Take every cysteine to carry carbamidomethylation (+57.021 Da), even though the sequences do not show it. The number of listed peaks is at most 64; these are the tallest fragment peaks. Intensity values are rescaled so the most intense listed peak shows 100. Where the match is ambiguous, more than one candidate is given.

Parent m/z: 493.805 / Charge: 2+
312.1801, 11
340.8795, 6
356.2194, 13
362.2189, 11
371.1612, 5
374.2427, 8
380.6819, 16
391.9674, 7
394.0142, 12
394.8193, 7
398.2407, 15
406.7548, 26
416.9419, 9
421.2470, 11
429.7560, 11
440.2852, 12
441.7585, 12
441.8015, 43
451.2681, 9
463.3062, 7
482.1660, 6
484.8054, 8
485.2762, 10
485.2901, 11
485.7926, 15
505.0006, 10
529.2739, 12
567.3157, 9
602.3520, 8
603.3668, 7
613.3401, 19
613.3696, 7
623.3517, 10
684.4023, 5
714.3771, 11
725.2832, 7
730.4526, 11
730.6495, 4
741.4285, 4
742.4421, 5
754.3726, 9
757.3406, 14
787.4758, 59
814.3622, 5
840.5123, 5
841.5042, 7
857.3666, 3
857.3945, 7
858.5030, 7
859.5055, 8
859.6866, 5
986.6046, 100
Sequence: KAGKLDQVK [firm]
Elemental formula: C43H79N13O13
Share of listed intensity explained: 39%
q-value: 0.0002
Measured neutral mass: 985.595 Da
Peak assignments:
374.2427 y3 +QVK
602.3520 y5 +LD
730.4526 y6 +K
787.4758 y7 +G
858.5030 y8 +A
429.7560 y8^2
613.3696 b6
741.4285 b7 +Q
421.2470 y8-17^2
484.8054 parent-18^2
485.2901 parent-17^2
986.6046 parent
485.2762 internal KLDQ

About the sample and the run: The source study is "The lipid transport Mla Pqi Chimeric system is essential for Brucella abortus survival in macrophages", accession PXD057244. Sampled organism(s): Brucella abortus. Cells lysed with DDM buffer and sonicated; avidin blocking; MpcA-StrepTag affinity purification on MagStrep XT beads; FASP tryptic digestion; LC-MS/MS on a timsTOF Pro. Experimental condition: material: cell lysate; extract: Strep-tag affinity pull-down of MpcA (MagStrep XT beads). The peptides result from digestion with trypsin. The mass spectrometer used for acquisition was timsTOF Pro.